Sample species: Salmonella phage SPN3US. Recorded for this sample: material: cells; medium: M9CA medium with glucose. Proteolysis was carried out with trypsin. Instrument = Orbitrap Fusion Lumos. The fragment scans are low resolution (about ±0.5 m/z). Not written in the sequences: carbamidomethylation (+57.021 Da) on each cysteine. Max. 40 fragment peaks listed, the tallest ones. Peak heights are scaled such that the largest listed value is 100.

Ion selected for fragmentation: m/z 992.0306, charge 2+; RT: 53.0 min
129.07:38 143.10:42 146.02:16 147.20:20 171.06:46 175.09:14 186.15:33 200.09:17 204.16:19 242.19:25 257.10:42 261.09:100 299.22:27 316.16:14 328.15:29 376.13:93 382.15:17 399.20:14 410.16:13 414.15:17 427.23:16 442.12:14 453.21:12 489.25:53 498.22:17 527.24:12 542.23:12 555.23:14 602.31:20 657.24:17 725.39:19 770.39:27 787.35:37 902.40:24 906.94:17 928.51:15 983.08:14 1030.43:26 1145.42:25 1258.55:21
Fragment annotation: [(147.20, "y1 +K"), (204.16, "y2 +G"), (261.09, "y3 +G"), (376.13, "y4 +D"), (489.25, "y5 +I"), (602.31, "y6 +I"), (787.35, "y8 +GQ"), (902.40, "y9 +D"), (1030.43, "y10 +K"), (1145.42, "y11 +D"), (1258.55, "y12 +L"), (906.94, "y18++"), (171.06, "b2 +AV"), (242.19, "b3 +A"), (299.22, "b4 +G"), (427.23, "b5 +Q"), (498.22, "b6 +A"), (725.39, "b8 +NL"), (129.07, "y1-H2O"), (186.15, "y2-H2O"), (770.39, "y8-NH3"), (410.16, "b5-NH3"), (143.10, "a2"), (399.20, "a5"), (983.08, "parent-H2O++")]
Best hit: AVAGQANLLDKDGQIIDGGK
Confidence: very strong
Next best: none